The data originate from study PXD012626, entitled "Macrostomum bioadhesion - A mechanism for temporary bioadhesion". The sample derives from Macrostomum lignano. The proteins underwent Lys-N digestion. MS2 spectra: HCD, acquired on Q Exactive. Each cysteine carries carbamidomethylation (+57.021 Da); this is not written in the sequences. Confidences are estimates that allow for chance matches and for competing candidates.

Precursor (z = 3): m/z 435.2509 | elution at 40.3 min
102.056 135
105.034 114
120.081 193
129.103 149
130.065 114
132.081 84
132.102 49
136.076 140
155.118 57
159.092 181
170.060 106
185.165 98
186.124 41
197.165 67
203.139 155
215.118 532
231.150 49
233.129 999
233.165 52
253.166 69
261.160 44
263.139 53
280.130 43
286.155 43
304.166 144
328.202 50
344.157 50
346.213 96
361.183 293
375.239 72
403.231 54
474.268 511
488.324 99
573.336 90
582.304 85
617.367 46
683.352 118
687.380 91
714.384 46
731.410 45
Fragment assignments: y4 474.27, y3 361.18, immonium F 120.08, immonium E 102.06, b4 488.32, y6 687.38, y5 573.34, b3 375.24, y3-NH3 344.16, b6-NH3 714.38, b5 617.37, b6 731.41
Proposed peptides:
1) KVFLENVIRDA	0.99
Modified residues: none
Precursor error: +1.0 ppm
Explained intensity: 31%
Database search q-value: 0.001
Cleavage: one end was not made by the enzyme
Order not shown by the fragments: K1-F3, R9-A11